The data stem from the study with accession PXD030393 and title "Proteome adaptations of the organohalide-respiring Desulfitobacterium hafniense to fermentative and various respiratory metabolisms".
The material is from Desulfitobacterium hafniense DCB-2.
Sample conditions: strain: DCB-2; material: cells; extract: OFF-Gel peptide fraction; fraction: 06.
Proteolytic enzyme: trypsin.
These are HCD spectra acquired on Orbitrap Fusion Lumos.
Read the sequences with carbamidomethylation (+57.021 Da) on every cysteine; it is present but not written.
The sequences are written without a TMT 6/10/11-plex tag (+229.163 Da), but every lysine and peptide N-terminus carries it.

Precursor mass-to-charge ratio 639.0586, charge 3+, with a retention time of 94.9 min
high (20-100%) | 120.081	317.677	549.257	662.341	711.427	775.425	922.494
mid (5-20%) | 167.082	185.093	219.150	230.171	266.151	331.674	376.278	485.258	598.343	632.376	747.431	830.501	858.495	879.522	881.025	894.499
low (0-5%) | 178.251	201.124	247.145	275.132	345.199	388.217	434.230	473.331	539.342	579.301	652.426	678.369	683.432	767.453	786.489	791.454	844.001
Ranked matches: {"DSFVIKDLYK": "confident"}
Modifications: only the fixed ones
Molecular formula: C82[13C]12H150N15[15N]3O23
Intensity explained: 19%
Backbone bonds with an ion: 8 of 9
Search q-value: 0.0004
Protein: Electron-transferring-flavoprotein dehydrogenase (Dhaf_2774, B8FX79)
Location: 352-361
Species: Desulfitobacterium hafniense
Precursor neutral mass: 1914.154 Da
Residues whose order the peaks leave open: S2-F3
Identified fragments: {"120.081": "imm F", "230.171": "cleaved tag", "345.199": "b1+", "376.278": "y1+", "539.342": "y2+", "579.301": "b3+", "632.376": "b7++", "652.426": "y3+", "678.369": "b4+", "767.453": "y4+", "791.454": "b5+"}